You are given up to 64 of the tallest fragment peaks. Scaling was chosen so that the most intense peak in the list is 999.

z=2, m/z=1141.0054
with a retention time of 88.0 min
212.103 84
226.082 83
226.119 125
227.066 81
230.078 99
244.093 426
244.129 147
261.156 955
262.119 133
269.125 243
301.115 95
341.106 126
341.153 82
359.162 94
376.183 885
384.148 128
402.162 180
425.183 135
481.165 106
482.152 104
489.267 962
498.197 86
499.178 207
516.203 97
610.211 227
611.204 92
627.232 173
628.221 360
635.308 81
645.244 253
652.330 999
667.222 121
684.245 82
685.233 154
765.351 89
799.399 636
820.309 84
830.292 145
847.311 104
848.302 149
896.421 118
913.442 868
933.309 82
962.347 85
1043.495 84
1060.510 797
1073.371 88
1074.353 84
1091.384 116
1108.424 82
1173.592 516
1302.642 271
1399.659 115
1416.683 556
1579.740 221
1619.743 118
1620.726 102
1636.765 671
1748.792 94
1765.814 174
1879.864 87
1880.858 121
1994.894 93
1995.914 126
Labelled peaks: 261.156 (y2), 376.183 (y3), 489.267 (y4), 652.330 (y5), 799.399 (y6), 913.442 (y7), 1060.510 (y8), 1173.592 (y9), 1302.642 (y10), 1416.683 (y11), 1579.740 (y12), 1636.765 (y13), 1765.814 (y14), 1879.864 (y15), 1994.894 (y16), 402.162 (b4), 516.203 (b5), 645.244 (b6), 1108.424 (b10), 244.129 (y2-NH3), 359.162 (y3-NH3), 635.308 (y5-NH3), 896.421 (y7-NH3), 1043.495 (y8-NH3), 1399.659 (y11-NH3), 1619.743 (y13-NH3), 1748.792 (y14-NH3), 269.125 (b3-H2O), 384.148 (b4-H2O), 498.197 (b5-H2O), 499.178 (b5-NH3), 627.232 (b6-H2O), 628.221 (b6-NH3), 847.311 (b8-H2O), 848.302 (b8-NH3), 962.347 (b9-NH3), 1091.384 (b10-NH3), 230.078 (int(DN)), 244.093 (int(QD)), 262.119 (int(FN)), 301.115 (int(NEG)), 425.183 (int(NFY)), 1880.858 (y15 iso1), 1995.914 (y16 iso1)
Suggested sequence: GTQDNEGYNELFNFYLDNK - near certain
Modified residues: none
Elemental formula: C101H141N25O36
Precursor error: -0.4 ppm
Share of listed intensity explained: 86%
Backbone bonds with an ion: 15 of 18
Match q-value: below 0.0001
Order taken from the database: G1-Q3, N18-K19

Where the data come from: The sample comes from Ectocarpus siliculosus. Cleaved with trypsin. Measured on Q Exactive HF-X (HCD).